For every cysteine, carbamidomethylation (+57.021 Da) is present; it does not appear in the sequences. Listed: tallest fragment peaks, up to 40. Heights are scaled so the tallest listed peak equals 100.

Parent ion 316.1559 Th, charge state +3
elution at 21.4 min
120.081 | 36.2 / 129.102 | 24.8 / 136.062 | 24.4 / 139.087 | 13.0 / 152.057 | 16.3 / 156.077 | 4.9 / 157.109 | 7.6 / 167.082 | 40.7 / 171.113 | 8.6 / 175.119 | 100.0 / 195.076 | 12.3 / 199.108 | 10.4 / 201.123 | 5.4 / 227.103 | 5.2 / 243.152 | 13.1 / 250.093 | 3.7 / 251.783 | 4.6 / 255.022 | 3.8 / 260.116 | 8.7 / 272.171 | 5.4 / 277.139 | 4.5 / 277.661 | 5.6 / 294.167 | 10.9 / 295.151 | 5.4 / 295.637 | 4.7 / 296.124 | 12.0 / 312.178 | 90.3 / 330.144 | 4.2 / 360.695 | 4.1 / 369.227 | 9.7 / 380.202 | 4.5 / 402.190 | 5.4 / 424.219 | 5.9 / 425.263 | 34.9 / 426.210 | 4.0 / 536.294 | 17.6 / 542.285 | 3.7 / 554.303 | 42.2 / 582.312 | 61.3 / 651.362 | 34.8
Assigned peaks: 175.119 y1 | 312.178 y2 | 554.303 y4 | 425.263 y3 | 651.362 y5 | 536.294 y4-H2O | 294.167 y2-H2O | 199.108 internal-PE-CO | 157.109 y1-H2O | 424.219 b4-H3PO4 | 277.661 y4++ | 295.151 y2-NH3 | 227.103 internal-PE | 360.695 y6-H3PO4++
ID: KS(ph)PEIHR (confidence 99%)
Modifications: phosphorylation on S2 | Formula: C37H64N13O14P | Calculated monoisotopic mass: 945.4433 Da | Mass error: +2.7 ppm | Matched intensity: 52% | Bond coverage: 5 of 6 | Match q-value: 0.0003 | Precursor neutral mass: 945.446 Da | Stretches of unproven order: K1-S2

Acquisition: This one is from Mus musculus. Proteolysis: trypsin. The mass spectrometer was Q Exactive HF.